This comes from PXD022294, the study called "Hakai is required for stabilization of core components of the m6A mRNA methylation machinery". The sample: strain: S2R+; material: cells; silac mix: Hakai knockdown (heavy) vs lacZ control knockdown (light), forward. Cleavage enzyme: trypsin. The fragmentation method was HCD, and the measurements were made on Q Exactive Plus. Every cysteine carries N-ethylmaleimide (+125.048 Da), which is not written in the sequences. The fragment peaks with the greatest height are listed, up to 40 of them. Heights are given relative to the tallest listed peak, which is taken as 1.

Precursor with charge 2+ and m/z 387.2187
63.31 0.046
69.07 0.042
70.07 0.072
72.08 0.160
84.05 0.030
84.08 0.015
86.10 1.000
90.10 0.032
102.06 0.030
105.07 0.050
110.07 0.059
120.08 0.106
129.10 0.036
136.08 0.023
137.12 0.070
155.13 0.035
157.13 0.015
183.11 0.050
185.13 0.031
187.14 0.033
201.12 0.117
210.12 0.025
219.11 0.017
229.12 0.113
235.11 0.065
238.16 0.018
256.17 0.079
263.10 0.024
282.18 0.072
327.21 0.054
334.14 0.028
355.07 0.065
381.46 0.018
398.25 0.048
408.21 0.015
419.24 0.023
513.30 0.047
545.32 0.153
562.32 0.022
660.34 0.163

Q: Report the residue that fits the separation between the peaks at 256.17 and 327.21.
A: It works out to 71.04, which fits alanine (A) (residue mass 71.04).

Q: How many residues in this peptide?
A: The peptide is 7 residues long.

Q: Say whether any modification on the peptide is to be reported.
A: The answer is yes: a heavy SILAC label on K7.

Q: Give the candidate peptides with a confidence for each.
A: IDFAATK(+8.01)
Confidence: 0.99
Other candidates: none found

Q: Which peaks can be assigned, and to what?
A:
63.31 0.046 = ?
69.07 0.042 = ?
70.07 0.072 = ?
72.08 0.160 = ?
84.05 0.030 = ?
84.08 0.015 = ?
86.10 1.000 = immonium L/I
90.10 0.032 = ?
102.06 0.030 = ?
105.07 0.050 = ?
110.07 0.059 = ?
120.08 0.106 = immonium F
129.10 0.036 = ?
136.08 0.023 = ?
137.12 0.070 = y1-H2O
155.13 0.035 = y1
157.13 0.015 = ?
183.11 0.050 = ?
185.13 0.031 = ?
187.14 0.033 = ?
201.12 0.117 = a2
210.12 0.025 = ?
219.11 0.017 = int FA
229.12 0.113 = b2
235.11 0.065 = int DF-CO
238.16 0.018 = y2-H2O
256.17 0.079 = y2
263.10 0.024 = int DF
282.18 0.072 = ?
327.21 0.054 = y3
334.14 0.028 = int DFA
355.07 0.065 = ?
381.46 0.018 = ?
398.25 0.048 = y4
408.21 0.015 = ?
419.24 0.023 = ?
513.30 0.047 = ?
545.32 0.153 = y5
562.32 0.022 = ?
660.34 0.163 = y6

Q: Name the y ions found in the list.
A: y1, y2, y3, y4, y5 and y6.